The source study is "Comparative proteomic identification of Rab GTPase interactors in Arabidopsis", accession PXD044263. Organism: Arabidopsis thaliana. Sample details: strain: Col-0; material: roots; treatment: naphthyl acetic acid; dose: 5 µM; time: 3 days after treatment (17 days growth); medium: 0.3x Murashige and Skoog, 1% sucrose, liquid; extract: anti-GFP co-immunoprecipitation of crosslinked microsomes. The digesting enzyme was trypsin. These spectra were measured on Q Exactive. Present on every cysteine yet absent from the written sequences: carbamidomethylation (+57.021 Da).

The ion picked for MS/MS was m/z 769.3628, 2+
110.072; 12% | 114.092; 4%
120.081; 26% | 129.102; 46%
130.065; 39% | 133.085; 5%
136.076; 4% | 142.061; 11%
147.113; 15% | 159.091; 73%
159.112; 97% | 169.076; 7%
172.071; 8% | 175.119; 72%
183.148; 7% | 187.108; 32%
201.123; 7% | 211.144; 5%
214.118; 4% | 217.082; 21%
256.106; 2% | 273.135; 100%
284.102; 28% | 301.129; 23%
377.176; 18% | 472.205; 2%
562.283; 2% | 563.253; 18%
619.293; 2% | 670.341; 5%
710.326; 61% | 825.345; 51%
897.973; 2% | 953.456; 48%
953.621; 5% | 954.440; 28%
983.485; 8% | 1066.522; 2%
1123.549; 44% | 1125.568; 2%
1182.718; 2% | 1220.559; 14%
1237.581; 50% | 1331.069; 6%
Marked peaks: {"273.135": "a2", "159.091": "immonium W", "175.119": "y1", "710.326": "y5", "825.345": "y6", "1237.581": "y10", "953.456": "y7", "1123.549": "y9", "284.102": "b2-NH3", "120.081": "immonium F", "301.129": "b2", "563.253": "y4", "377.176": "y3", "1220.559": "y10-NH3", "172.071": "internal NG", "1066.522": "y8", "619.293": "y10 2+", "562.283": "y9 2+"}
Possible sequences:
1. NWNGLKDFWSDR	0.99
Modifications: none
Error: +0.0 ppm
Share of listed intensity explained: 63%
Backbone bonds with an ion: 9 of 11
Precursor neutral mass: 1536.711 Da